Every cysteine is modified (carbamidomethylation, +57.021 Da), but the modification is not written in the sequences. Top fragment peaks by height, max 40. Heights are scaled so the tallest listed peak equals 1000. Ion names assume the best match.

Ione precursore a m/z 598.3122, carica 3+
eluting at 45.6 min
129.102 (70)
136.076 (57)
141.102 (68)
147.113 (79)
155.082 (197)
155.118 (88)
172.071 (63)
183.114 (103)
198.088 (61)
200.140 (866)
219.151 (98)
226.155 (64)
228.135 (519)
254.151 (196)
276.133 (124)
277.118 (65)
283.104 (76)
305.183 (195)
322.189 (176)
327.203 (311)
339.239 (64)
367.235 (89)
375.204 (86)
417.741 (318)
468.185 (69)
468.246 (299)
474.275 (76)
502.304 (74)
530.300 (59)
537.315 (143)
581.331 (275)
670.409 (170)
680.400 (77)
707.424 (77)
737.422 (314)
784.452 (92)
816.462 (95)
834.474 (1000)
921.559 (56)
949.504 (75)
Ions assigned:
147.11: y1 +K
305.18: y3 +GT
468.25: y4 +Y
581.33: y5 +L
680.40: y6 +V
737.42: y7 +G
834.47: y8 +P
417.74: y8++
949.50: y9 +D
228.14: b2 +NI
327.20: b3 +V
474.28: b4 +F
129.10: y1-H2O
816.46: y8-H2O
200.14: a2
155.08: internal PG
172.07: internal GN
254.15: internal PGV
276.13: internal FQ
367.24: internal PGVL
375.20: internal VFQ
530.30: internal PGVLY
136.08: imm. Y
Best match: NIVFQGNADPGVLYGTK [almost certain]
Calculated monoisotopic mass: 1791.9155 Da
Mass error: -0.4 ppm
Bond coverage: 11 of 16
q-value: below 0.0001
Order taken from the database: N1-I2, Q5-A8, G15-T16

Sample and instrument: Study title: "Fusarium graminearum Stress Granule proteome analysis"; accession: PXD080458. The biological source of the sample is Fusarium graminearum. Recorded for this sample: extract: stress granule-enriched fraction. The digesting enzyme was trypsin. Instrument | Q Exactive.